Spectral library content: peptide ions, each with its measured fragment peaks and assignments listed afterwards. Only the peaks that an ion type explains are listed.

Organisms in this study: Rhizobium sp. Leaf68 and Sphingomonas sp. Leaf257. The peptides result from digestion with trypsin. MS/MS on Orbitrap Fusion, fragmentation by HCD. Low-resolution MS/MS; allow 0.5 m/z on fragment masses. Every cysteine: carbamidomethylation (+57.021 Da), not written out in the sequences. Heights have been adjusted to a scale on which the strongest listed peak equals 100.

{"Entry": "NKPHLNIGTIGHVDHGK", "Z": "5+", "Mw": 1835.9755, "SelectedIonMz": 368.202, "mzs": [129.16, 341.15, 375.32, 346.83, 110.22, 409.28, 204.15, 555.33, 147.08, 226.11, 456.27, 186.12, 295.84, 477.23, 431.99, 225.20, 537.26, 749.43], "intensities": [100, 62, 53, 48, 43, 37, 34, 33, 30, 29, 26, 25, 24, 23, 20, 19, 16, 16], "ion": ["y1-H2O", "y3", "y7 2+", "y6 2+", "immonium H", "b7 2+", "y2", "y5", "y1", "b2-NH3", "y4", "y2-H2O", "b5 2+", "b4", "y8 2+", "b2-H2O", "y5-H2O", "y7 or y14 2+"]}
Confidence: 99%

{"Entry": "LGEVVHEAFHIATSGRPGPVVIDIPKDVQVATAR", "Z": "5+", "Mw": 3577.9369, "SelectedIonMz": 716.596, "mzs": [783.28, 543.02, 560.51, 821.11, 759.83, 982.61, 795.09, 859.56, 599.59, 300.18, 517.43, 645.44, 1084.62, 853.31, 418.27, 744.49, 939.34, 1028.31, 171.10, 860.58, 1085.63, 983.65, 652.45, 399.21, 494.41, 646.39, 656.97, 110.21, 726.16, 866.56, 518.46], "intensities": [100, 90, 89, 88, 62, 55, 55, 42, 39, 30, 29, 27, 26, 23, 20, 19, 19, 19, 18, 17, 16, 16, 15, 15, 13, 12, 11, 11, 10, 10, 10], "ion": ["y23 3+", "y10 2+", "b10 2+", "y24 3+", "y22 3+", "b9", "b23 3+", "y8", "y11 2+", "b3", "y5", "y6", "y10", "b16 2+", "y4", "y7", "y27 3+", "b20 2+ or y29 3+", "b2", "y8 isotope", "y10 isotope", "b9 isotope", "b12 2+", "b4", "y9 2+", "y6 isotope", "y12 2+", "immonium H", "y21 3+", "y25 3+", "y5 isotope"]}
Confidence: 99%

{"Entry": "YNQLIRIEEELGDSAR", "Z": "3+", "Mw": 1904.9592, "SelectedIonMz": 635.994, "mzs": [815.13, 751.07, 136.08, 694.57, 505.19, 872.06, 806.13, 333.23, 618.41, 278.11, 863.43, 876.46, 406.13, 747.38, 261.05, 877.38, 175.14, 448.21, 788.47, 770.53, 619.39, 488.23, 771.36, 250.13], "intensities": [100, 72, 60, 53, 47, 43, 28, 27, 22, 16, 13, 12, 11, 11, 8, 7, 7, 5, 5, 4, 4, 3, 3, 3], "ion": ["y14 2+", "y13 2+", "immonium Y", "y12 2+", "y5", "y15 2+", "y14-H2O 2+", "y3", "y6", "b2", "y15-NH3 2+ or y15-H2O 2+", "y8", "b3", "y7", "b2-NH3", "y8 isotope", "y1", "y4", "b6", "b6-H2O", "y6 isotope", "y5-NH3", "b6-H2O isotope", "a2"]}
Confidence: 99%